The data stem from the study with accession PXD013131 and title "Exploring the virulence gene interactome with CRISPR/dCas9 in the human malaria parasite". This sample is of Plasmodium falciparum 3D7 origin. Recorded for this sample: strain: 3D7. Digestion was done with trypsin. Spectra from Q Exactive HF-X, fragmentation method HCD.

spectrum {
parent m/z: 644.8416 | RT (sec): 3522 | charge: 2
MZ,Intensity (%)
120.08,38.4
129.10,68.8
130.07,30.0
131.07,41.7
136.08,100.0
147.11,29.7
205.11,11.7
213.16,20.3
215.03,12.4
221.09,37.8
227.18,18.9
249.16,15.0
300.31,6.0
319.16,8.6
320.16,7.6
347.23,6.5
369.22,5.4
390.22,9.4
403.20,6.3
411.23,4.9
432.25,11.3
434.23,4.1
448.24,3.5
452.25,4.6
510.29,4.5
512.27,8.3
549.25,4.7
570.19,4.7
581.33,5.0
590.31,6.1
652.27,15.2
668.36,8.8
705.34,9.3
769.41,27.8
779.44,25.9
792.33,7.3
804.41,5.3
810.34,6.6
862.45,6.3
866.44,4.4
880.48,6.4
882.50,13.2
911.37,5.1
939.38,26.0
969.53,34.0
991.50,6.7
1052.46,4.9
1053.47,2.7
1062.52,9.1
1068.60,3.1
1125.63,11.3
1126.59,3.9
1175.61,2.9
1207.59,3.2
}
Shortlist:
1) YGVSLTSAYSLK 99%
Chemical formula: C59H93N13O19; Calculated monoisotopic mass: 1287.6711 Da; Source protein: Rhoptry neck protein 2 (PF3D7_1452000, Q8IKV6); Location: 1947-1958; Precursor neutral mass: 1287.669 Da
Assignments: 129.10 y(1)-H2O, 136.08 immonium Y, 147.11 y(1), 221.09 b(2), 320.16 b(3), 347.23 y(3), 510.29 y(4), 581.33 y(5), 668.36 y(6), 769.41 y(7), 882.50 y(8), 969.53 y(9), 1068.60 y(10)